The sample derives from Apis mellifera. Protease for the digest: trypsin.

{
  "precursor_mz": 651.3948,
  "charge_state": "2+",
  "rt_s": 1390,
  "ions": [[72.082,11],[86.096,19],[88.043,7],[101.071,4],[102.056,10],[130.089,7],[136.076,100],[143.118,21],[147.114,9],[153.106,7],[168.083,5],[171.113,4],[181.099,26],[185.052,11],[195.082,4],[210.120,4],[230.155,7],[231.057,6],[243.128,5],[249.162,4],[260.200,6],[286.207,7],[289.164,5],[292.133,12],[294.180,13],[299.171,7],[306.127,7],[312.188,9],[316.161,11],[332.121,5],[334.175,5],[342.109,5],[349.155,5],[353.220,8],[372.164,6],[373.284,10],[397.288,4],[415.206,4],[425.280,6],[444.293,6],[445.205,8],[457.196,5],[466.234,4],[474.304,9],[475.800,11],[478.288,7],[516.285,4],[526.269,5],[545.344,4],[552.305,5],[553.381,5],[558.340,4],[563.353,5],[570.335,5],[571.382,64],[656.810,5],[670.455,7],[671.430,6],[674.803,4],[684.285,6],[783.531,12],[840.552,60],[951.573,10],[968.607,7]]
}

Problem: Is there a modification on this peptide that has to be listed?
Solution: None.

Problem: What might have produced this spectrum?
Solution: GIYQGLVPTILK (near certain)

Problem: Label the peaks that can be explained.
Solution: 147.114 is y1, 260.200 is y2, 373.284 is y3, 571.382 is y5, 670.455 is y6, 783.531 is y7, 840.552 is y8, 968.607 is y9, 171.113 is b2, 334.175 is b3, 130.089 is y1-NH3, 553.381 is y5-H2O, 951.573 is y9-NH3, 475.800 is y9-H2O^2, 153.106 is b2-H2O, 316.161 is b3-H2O, 445.205 is b4-NH3, 143.118 is a2, 292.133 is internal YQ, 294.180 is internal PTI-H2O, 299.171 is internal QGL, 312.188 is internal PTI, 349.155 is internal YQG, 425.280 is internal PTIL, 72.082 is imm. V, 86.096 is imm. L/I, 101.071 is imm. Q, 136.076 is imm. Y

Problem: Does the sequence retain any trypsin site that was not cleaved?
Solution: The peptide contains none.